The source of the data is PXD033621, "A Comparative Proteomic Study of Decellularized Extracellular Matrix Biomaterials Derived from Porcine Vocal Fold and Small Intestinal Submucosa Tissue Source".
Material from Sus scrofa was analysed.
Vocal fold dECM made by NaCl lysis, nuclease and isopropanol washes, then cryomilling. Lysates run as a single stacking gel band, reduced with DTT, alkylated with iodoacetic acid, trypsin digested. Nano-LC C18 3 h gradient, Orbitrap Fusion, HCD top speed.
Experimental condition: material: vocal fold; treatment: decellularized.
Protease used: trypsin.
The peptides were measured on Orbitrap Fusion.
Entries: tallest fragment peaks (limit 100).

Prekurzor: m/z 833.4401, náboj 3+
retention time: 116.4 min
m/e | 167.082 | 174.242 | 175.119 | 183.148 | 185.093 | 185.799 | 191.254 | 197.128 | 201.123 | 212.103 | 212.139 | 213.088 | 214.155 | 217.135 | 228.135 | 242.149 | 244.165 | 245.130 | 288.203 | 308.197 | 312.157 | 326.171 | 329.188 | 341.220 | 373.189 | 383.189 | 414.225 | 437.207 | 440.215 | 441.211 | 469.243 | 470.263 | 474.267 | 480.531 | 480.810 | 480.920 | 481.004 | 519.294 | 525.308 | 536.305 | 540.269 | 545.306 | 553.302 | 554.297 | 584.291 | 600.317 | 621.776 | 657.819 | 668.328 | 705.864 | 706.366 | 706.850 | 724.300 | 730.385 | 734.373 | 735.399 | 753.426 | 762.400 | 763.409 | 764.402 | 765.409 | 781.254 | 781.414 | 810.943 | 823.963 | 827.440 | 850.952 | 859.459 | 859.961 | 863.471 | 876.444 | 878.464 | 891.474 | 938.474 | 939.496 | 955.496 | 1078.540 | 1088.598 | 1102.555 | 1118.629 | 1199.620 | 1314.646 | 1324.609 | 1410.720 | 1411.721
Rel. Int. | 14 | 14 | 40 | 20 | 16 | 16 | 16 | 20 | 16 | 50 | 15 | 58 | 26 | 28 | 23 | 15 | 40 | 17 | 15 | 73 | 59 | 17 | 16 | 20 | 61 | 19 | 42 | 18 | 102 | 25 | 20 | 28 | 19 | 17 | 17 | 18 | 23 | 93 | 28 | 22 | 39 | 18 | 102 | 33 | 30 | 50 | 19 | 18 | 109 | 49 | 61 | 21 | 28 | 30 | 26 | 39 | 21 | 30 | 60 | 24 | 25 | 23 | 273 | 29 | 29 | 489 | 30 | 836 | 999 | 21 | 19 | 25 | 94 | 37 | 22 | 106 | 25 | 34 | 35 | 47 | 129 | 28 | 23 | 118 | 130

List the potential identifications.
LDPDVQLPPLPNPFQPGQEQLR [99%]

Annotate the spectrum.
{"y1": 175.119, "y2": 288.203, "y4": 545.306, "y6": 730.385, "y7": 827.440, "y7++": 414.225, "y8": 955.496, "y9": 1102.555, "y10": 1199.620, "y10++": 600.317, "y12": 1410.720, "y12++": 705.864, "y13++": 762.400, "y14++": 810.943, "y15++": 859.459, "b3": 326.171, "b5": 540.269, "b6": 668.328, "b7": 781.414, "b8": 878.464, "b10": 1088.598, "y8-NH3": 938.474, "y8-H2O++": 469.243, "y15-NH3++": 850.952, "b7-H2O": 763.409, "a2": 201.123, "internal DP-CO": 185.093, "internal PN": 212.103, "internal DP": 213.088, "internal QL-CO": 214.155, "internal PF-CO": 217.135, "internal VQ": 228.135, "internal QL": 242.149, "internal PF": 245.130, "internal LPP": 308.197, "internal PDV": 312.157, "internal VQL": 341.220, "internal PFQ": 373.189, "internal PDVQ": 440.215, "internal PPLPN": 519.294, "internal PDVQL": 553.302, "y12++ 13C": 706.366, "y15++ 13C": 859.961, "y12 13C": 1411.721}

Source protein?
Cell growth regulator with EF hand domain protein 1 (CGREF1, A0A8D1BDR3), residues 123 to 144 (other genes whose proteins hold it: 1).

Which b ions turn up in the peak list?
b3, b5, b6, b7, b8 and b10.

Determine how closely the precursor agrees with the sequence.
Calc. m/z 833.4395, error +0.8 ppm.

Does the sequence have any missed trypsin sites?
No, none.